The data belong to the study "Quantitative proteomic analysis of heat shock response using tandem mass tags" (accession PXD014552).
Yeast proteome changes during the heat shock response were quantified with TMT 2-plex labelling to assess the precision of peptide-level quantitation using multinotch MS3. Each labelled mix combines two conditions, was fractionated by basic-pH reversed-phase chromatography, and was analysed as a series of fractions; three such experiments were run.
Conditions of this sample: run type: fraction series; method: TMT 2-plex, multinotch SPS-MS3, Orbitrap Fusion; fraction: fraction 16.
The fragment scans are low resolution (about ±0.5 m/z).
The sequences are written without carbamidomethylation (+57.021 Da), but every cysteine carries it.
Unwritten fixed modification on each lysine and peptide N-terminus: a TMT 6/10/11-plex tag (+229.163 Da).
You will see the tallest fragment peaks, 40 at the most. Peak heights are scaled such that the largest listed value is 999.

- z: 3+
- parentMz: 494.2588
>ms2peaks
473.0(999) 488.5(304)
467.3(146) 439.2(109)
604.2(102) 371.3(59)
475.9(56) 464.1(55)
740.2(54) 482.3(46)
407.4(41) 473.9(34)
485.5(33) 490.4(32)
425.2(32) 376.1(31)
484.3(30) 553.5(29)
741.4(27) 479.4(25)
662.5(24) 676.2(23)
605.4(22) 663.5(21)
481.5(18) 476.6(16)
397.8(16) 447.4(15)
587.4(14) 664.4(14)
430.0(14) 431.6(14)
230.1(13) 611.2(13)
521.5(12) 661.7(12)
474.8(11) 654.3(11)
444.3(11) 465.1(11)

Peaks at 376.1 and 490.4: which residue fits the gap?
A gap of 114.3 fits asparagine (N), residue mass 114.0.

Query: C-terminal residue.
Lysine (K)

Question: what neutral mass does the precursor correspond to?
Taking the proton mass 1.00728 off the m/z and then multiplying by 3 gives 1479.755 Da.

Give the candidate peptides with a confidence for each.
SM[Oxidation]FEHNNK [0.99]

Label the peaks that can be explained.
488.5 (p-H2O+++), 439.2 (b5++), 604.2 (y3), 371.3 (y4++), 464.1 (b2), 740.2 (b4), 490.4 (y2), 376.1 (y1), 465.1 (b2 M+1)